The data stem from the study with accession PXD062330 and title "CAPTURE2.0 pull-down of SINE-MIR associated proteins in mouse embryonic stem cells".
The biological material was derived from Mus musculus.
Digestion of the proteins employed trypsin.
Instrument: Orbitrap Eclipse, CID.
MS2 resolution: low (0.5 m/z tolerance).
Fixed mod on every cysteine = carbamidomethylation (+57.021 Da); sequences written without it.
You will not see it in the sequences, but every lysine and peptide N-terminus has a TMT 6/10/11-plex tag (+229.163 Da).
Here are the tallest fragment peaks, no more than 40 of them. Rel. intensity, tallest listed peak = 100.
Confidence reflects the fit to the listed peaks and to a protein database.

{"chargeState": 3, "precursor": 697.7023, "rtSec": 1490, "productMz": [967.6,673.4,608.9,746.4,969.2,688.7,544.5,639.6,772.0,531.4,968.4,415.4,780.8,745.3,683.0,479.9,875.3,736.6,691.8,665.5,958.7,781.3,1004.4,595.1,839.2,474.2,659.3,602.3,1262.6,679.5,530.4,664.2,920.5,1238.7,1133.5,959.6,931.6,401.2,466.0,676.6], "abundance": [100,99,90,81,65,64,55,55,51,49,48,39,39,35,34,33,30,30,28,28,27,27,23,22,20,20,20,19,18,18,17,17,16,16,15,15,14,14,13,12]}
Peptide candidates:
1. KLEEEEEGSAPATSR (99%)
Modified residues: only the fixed ones
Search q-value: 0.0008
Peak identities: b3^2+ = 415.4; b4^2+ = 479.9; y5 = 531.4; b5^2+ = 544.5; y6 = 602.3; b6^2+ = 608.9; b7^2+ = 673.4; parent-18^3+ = 691.8; b9-18^2+ = 736.6; b9^2+ = 745.3; y8 = 746.4; b10-18^2+ = 772.0; b10^2+ = 780.8; y9 = 875.3; b4 = 958.7; b4 M+1 = 959.6; y10 = 1004.4; y11 = 1133.5; y12 = 1262.6